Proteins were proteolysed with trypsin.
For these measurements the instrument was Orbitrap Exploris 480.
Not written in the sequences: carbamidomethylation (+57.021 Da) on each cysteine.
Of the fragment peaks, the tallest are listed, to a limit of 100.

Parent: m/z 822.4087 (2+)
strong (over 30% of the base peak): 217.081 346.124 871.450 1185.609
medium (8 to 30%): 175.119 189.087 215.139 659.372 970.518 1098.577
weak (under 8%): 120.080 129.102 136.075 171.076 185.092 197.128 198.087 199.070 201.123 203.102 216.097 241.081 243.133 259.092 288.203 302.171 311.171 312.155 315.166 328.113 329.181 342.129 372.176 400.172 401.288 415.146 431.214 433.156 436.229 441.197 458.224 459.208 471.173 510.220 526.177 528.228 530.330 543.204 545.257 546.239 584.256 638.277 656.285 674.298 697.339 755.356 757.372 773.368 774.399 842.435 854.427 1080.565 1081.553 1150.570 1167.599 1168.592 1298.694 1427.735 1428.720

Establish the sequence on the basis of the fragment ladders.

The precursor ion (m/z 822.4087, charge 2+) has a neutral mass of 1642.803 Da.

y ions, from the C-terminus, starting at water plus a proton (19.018):
y1 175.119: +156.101 = R
y2 288.203: +113.084 = L/I
y3 401.288: +113.085 = L/I
y4 530.330: +129.042 = E
y5 659.372: +129.042 = E
y6 774.399: +115.027 = D
y7 871.450: +97.051 = P
y8 970.518: +99.068 = V
y9 1098.577: +128.059 = Q
y10 1185.609: +87.032 = S
y11 1298.694: +113.085 = L/I
y12 1427.735: +129.041 = E
Remaining mass between the last y ion and MH+: 216.08 = a gap consistent with D + T, or E + S

b ions in order from the N-terminus, measured from a proton (1.007):
b2 217.081: +216.074 = a gap consistent with D + T, or E + S
b3 346.124: +129.043 = E
b4 459.208: +113.084 = L/I
b5 546.239: +87.031 = S
b6 674.298: +128.059 = Q
b7 773.368: +99.070 = V

These steps get as far as <gap 216.074>ELSQVPDEELLR, leaving the gaps open. Leu and Ile weigh the same, so both are written L.

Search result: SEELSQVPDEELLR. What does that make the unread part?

- SE: calculated 216.075, observed 216.074
The whole peptide comes to 1642.805 Da, against 1642.803 measured.

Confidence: 0.99
Assignments:
y1	175.119
y2	288.203
y3	401.288
y4	530.330
y5	659.372
y6	774.399
y7	871.450
y7^2	436.229
y8	970.518
y9	1098.577
y10	1185.609
y11	1298.694
y12	1427.735
b2	217.081
b3	346.124
b4	459.208
b5	546.239
b6	674.298
b7	773.368
y6-NH3	757.372
y7-NH3	854.427
y9-H2O	1080.565
y9-NH3	1081.553
y10-H2O	1167.599
y10-NH3	1168.592
b2-H2O	199.070
b3-H2O	328.113
b4-H2O	441.197
b5-H2O	528.228
b6-H2O	656.285
b7-H2O	755.356
a2	189.087
a4	431.214
VP internal	197.128
SQ-H2O internal	198.087
LS internal	201.123
EL-CO internal	215.139
SQ internal	216.097
EE-H2O internal	241.081
EL internal	243.133
EE internal	259.092
LSQ-H2O internal	311.171
VPD internal	312.155
SQV internal	315.166
LSQ internal	329.181
PDE internal	342.129
EEL internal	372.176
ELSQ internal	458.224
PDEE internal	471.173
PDEEL internal	584.256
PDEELL internal	697.339